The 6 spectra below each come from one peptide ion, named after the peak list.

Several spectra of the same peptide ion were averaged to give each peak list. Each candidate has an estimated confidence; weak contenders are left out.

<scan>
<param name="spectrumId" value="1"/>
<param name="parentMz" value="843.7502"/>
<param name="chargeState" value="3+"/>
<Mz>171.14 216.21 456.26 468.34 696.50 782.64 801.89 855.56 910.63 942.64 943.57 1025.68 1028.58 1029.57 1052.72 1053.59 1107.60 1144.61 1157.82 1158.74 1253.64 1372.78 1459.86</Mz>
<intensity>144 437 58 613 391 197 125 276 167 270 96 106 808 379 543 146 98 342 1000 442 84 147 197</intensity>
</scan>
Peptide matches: {"SKPISGLVQC(+57.02)STQDSSGTDLVGHR": "strong, 90%"}
Chemical formula: C103H173N33O39S
Calculated monoisotopic mass: 2528.2289 Da
Peak annotations:
mz,ion
216.21,b2
456.26,b9^2+
468.34,y4
696.50,y6
782.64,b8
910.63,b9
1028.58,y10
1029.57,y10 isotope
1052.72,y20^2+
1157.82,y22^2+
1253.64,y12-H2O
1372.78,y13
1459.86,y14

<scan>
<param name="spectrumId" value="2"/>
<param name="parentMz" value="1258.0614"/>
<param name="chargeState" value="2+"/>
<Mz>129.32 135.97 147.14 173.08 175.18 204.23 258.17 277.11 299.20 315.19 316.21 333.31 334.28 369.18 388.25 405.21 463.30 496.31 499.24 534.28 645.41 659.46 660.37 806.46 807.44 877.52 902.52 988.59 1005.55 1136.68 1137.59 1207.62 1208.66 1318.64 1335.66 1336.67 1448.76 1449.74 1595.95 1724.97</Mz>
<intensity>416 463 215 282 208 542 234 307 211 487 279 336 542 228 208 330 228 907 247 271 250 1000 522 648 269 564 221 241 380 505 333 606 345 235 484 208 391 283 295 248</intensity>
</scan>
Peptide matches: {"SIGEM(+15.99)EQEFLQAMQAFYYEGK": "very strong, 99%"}
Chemical formula: C112H163N25O37S2
Calculated monoisotopic mass: 2514.1083 Da
Peak annotations:
mz,ion
135.97,immonium Y
147.14,y1
173.08,a2
204.23,y2
258.17,b3
333.31,y3
369.18,b4-H2O
496.31,y4
534.28,b5
645.41,b6-H2O
659.46,y5
660.37,y5 isotope
806.46,y6
807.44,y6 isotope
877.52,y7
902.52,b8-H2O
988.59,y8-NH3
1005.55,y8
1136.68,y9
1137.59,y9 isotope
1207.62,y10
1208.66,y10 isotope
1318.64,y11-NH3
1335.66,y11
1336.67,y11 isotope
1448.76,y12
1449.74,y12 isotope
1595.95,y13
1724.97,y14

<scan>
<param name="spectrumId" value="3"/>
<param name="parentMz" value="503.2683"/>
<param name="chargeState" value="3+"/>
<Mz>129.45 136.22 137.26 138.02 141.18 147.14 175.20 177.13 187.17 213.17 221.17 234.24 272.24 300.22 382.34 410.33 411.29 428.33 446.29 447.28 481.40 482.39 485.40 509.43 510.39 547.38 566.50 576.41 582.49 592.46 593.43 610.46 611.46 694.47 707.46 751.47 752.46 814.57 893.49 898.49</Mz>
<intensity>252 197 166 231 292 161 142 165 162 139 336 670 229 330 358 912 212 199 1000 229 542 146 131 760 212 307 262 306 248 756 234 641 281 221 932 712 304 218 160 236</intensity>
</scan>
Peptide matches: {"RGPVVTFGFTPDSK": "very strong, 99%"}
Chemical formula: C69H106N18O20
Calculated monoisotopic mass: 1506.7831 Da
Peak annotations:
mz,ion
147.14,y1
175.20,y3^2+
234.24,y2
410.33,b4
411.29,b4 isotope
428.33,y4-H2O
446.29,y4
447.28,y4 isotope
481.40,b9^2+
509.43,b5
510.39,b5 isotope
547.38,y5
582.49,a6
592.46,b6-H2O
610.46,b6
611.46,b6 isotope
694.47,y6
751.47,y7
752.46,y7 isotope
814.57,b8
898.49,y8

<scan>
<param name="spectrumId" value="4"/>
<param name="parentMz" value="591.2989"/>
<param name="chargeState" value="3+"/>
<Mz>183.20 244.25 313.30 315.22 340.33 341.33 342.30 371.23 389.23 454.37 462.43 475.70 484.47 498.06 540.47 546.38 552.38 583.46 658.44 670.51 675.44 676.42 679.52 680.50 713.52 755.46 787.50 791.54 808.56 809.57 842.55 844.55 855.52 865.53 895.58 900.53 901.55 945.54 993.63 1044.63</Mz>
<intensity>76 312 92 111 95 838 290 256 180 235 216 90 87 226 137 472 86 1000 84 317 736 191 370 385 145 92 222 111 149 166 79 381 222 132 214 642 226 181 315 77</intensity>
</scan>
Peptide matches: {"RLVVDSDSPQEVDANK": "strong, 90%"}
Chemical formula: C73H122N22O29
Calculated monoisotopic mass: 1770.8748 Da
Peak annotations:
mz,ion
244.25,y2-NH3
315.22,y3-NH3
341.33,a3
540.47,b10-H2O^2+
546.38,y5
583.46,b5
658.44,y6-NH3
670.51,b6
675.44,y6
676.42,y6 isotope
808.56,y15^2+
855.52,b8-NH3
900.53,y8
901.55,y8 isotope

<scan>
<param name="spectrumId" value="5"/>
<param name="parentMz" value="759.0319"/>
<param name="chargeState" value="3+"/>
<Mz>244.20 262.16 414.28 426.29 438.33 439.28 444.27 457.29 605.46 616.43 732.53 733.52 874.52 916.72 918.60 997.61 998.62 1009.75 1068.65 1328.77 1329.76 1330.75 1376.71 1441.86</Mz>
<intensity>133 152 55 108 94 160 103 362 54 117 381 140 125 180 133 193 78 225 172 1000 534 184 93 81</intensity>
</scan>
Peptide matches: {"SGLGEETC(+57.02)LPYAQHYIPPSR": "strong, 90%"}
Chemical formula: C100H151N27O32S
Calculated monoisotopic mass: 2274.0739 Da
Peak annotations:
mz,ion
244.20,y2-H2O
262.16,y2
426.29,b5-H2O
438.33,y4-H2O
439.28,y4-NH3
444.27,b5
605.46,y15-H2O^3+
616.43,y10^2+
732.53,y6
733.52,y6 isotope
916.72,y15^2+
997.61,y8
1009.75,y17^2+
1068.65,y9
1328.77,y11
1329.76,y11 isotope
1441.86,y12

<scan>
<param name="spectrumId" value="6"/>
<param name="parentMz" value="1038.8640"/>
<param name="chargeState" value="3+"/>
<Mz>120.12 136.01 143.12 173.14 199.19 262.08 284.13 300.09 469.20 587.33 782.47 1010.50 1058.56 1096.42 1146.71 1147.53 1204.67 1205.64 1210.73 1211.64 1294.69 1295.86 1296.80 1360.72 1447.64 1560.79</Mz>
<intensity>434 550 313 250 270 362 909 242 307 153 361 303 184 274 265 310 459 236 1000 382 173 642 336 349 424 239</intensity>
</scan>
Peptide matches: {"VAIIGAGLAGMSTAVELLDQGHEVDLYESR": "strong, 90%"}
Chemical formula: C135H220N36O46S
Calculated monoisotopic mass: 3113.5703 Da
From protein: Zeta-carotene desaturase, chloroplastic/chromoplastic (ZDS1, Q9ZTP4)
Peak annotations:
mz,ion
136.01,immonium Y
143.12,a2
199.19,b4^2+
262.08,y2
284.13,b3
782.47,y6
1010.50,y8
1146.71,y20^2+
1147.53,y9
1204.67,y10
1205.64,y10 isotope
1210.73,y22^2+
1294.69,b15-H2O
1295.86,y24^2+
1447.64,y12
1560.79,y13

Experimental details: The sample was taken from Zea mays. The data were collected using HCD fragmentation. Fragments were measured at unit resolution, so match them within 0.5 m/z.